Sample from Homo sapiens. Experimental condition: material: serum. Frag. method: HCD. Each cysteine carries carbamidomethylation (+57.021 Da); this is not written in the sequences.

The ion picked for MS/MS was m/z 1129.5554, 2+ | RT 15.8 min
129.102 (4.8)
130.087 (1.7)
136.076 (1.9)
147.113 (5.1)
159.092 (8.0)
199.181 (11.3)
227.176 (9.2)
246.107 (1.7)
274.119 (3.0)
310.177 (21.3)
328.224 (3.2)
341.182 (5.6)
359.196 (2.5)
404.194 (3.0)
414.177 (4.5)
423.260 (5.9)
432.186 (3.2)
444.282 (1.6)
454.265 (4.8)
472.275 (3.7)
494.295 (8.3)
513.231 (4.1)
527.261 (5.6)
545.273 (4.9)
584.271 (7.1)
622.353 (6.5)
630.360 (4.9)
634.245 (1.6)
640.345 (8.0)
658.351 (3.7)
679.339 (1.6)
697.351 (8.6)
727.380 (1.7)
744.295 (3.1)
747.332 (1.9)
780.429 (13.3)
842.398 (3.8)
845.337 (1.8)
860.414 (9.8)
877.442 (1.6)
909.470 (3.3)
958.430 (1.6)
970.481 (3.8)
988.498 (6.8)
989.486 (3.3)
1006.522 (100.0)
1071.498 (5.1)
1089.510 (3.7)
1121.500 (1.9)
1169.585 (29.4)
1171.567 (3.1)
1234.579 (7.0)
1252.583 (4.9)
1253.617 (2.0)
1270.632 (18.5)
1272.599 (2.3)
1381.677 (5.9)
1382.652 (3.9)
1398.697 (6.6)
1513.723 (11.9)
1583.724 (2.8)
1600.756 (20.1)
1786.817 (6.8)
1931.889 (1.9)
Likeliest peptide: ILTGSWSDQTYPEGTQAIYK (high)
Mods: none
Molecular formula: C102H152N24O34
Monoisotopic mass: 2257.0903 Da
Matched intensity: 87%
Protein match: Complement factor H (CFH, P08603)
Location: 32-51
Interpreted peaks:
| m/z | ion |
|---|---|
| 129.102 | y1-H2O |
| 130.087 | y1-NH3 |
| 136.076 | Y immonium |
| 147.113 | y1 |
| 159.092 | W immonium |
| 199.181 | a2 |
| 227.176 | b2 |
| 246.107 | internal TGS |
| 274.119 | internal SW |
| 310.177 | y2 |
| 328.224 | b3 |
| 423.260 | y3 |
| 432.186 | internal TGSW |
| 444.282 | a5 |
| 454.265 | b5-H2O |
| 472.275 | b5 |
| 494.295 | y4 |
| 513.231 | internal PEGTQ |
| 584.271 | internal PEGTQA |
| 622.353 | y5 |
| 630.360 | a6 |
| 640.345 | b6-H2O |
| 658.351 | b6 |
| 727.380 | b7-H2O |
| 780.429 | y7 |
| 842.398 | b8-H2O |
| 860.414 | b8 |
| 909.470 | y8 |
| 970.481 | b9-H2O |
| 988.498 | y9-H2O |
| 989.486 | y9-NH3 |
| 1006.522 | y9 |
| 1071.498 | b10-H2O |
| 1089.510 | b10 |
| 1169.585 | y10 |
| 1234.579 | b11-H2O |
| 1252.583 | b11 |
| 1253.617 | y11-NH3 |
| 1270.632 | y11 |
| 1381.677 | y12-NH3 |
| 1398.697 | y12 |
| 1513.723 | y13 |
| 1583.724 | y14-NH3 |
| 1600.756 | y14 |
| 1786.817 | y15 |
| 1931.889 | b18-NH3 |